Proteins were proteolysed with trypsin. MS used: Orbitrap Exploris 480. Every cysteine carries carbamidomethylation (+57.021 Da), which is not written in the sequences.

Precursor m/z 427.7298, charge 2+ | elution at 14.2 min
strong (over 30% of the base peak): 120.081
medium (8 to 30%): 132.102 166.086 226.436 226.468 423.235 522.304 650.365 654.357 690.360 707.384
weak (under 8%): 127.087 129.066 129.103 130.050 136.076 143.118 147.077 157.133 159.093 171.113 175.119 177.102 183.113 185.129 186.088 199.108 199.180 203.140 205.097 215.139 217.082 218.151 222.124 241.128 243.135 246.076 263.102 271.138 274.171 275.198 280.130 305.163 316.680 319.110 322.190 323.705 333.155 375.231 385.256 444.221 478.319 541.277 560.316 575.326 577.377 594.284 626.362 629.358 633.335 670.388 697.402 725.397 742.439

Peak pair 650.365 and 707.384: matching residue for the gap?
The peaks are 57.019 apart, matching glycine (G) with residue mass 57.021.

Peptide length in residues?
It contains 7 residues.

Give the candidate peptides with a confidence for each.
  FGQVTRF - 99%

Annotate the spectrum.
F immonium 120.081, y1 166.086, a2 177.102, int(GQ) 186.088, b2 205.097, a3 305.163, y5-18(2+) 316.680, y2 322.190, b3 333.155, y3 423.235, y4 522.304, y5-17 633.335, y5 650.365, y6-17 690.360, y6 707.384

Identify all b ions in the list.
b2 and b3.

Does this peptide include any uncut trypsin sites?
The peptide has 1, after R6.

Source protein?
Laminin subunit alpha-4 (LAMA4, Q16363), residues 1069 to 1075.